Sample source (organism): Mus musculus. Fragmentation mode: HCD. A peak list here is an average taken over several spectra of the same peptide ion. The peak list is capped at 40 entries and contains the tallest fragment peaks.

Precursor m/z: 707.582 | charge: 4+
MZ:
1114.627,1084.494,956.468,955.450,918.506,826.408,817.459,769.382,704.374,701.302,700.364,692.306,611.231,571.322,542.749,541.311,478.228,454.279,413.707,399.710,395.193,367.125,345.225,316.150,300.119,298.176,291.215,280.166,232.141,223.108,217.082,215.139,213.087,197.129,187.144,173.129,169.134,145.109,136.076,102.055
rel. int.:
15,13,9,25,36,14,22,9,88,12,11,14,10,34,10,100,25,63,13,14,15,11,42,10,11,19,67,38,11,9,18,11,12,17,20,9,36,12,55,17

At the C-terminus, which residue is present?
Lysine, written K.

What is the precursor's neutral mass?
2826.299 Da, where the mass equals 4 times (m/z − 1.00728).

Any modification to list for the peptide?
Yes, modified as follows: an iTRAQ 4-plex tag on the N-terminus, phosphorylation on S6 and an iTRAQ 4-plex tag on K22.

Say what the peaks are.
y3 = 541.311, y4 = 704.374, y1 = 291.215, y2 = 454.279, Imm-Y = 136.076, b2 = 345.225, PVT-H2O internal = 280.166, PV-CO internal = 169.134, y6 = 918.506, b4 = 571.322, b8-H3PO4 = 955.450, y5 = 817.459, TL-CO internal = 187.144, PVT internal = 298.176, TD internal = 217.082, Imm-E = 102.055, PV internal = 197.129, y8 = 1114.627, b7-H3PO4 = 826.408, b9-H3PO4 = 1084.494, DP internal = 213.087, cleaved tag = 145.109, b5 = 700.364, b1 = 232.141, TL internal = 215.139, DTV internal = 316.150, b8-H3PO4 isotope = 956.468, b6-H3PO4 = 769.382

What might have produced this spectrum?
[+144.1021]-SLPEES[+79.9663]GEETDTVDPVTLYSYK[+144.1021], firm, 99%

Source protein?
Inter-alpha-trypsin inhibitor heavy chain H2 (Itih2, Q61703), residues 55 to 76.

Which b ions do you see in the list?
b1, b2, b4 and b5.

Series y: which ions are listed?
y1, y2, y3, y4, y5, y6 and y8.

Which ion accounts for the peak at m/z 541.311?
The peak at m/z 541.311 comes from y3, that is, the last 3 residues (SYK), charge 1+.